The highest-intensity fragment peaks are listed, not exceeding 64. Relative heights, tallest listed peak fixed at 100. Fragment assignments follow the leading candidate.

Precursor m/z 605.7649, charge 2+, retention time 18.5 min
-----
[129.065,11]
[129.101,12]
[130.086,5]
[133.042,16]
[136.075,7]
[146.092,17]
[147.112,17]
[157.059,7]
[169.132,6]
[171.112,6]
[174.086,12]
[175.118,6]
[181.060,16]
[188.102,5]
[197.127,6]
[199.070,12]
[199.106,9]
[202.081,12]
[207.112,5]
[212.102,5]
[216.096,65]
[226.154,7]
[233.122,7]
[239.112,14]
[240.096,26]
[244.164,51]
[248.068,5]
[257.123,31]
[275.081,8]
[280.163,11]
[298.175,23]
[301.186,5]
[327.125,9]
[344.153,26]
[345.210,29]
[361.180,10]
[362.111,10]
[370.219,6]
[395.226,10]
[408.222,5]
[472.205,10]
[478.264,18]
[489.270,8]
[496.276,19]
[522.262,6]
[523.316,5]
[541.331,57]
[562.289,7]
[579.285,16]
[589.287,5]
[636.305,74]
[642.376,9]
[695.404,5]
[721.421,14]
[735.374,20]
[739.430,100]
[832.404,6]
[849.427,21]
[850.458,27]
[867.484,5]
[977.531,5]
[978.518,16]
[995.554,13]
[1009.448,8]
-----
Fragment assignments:
- 636.305: y8
- 735.374: y9
- 147.112: y1
- 133.042: imm C(cam)
- 579.285: y7
- 129.101: y1-H2O
- 202.081: b2
- 174.086: a2
- 362.111: b3
- 1009.448: y11
- 522.262: y6
- 130.086: y1-NH3
- 408.222: y4
Matches:
#1 NSC[Carbamidomethyl]NVGGGGGGFK, firm
Chemical formula: C48H75N17O18S; Theoretical neutral mass: 1209.5197 Da; Precursor mass error: -3.7 ppm; Cleavages seen: 8 of 12; Species: Homo sapiens; Precursor neutral mass: 1209.515 Da; Order not shown by the fragments: N1-S2, G10-F12
Apparently also in the isolation window: SQQQPTPVTPK, charge 2, m/z 605.82; its peaks: b2 216.096, y2 244.164, b3 344.153, y3 345.210, y5 541.331, y6 642.376, y7 739.430, y8 867.484

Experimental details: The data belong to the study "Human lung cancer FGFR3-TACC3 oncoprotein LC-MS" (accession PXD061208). Species: Homo sapiens. Proteolysis was carried out with trypsin. Note that the data were acquired on Orbitrap Exploris 480 with HCD fragmentation.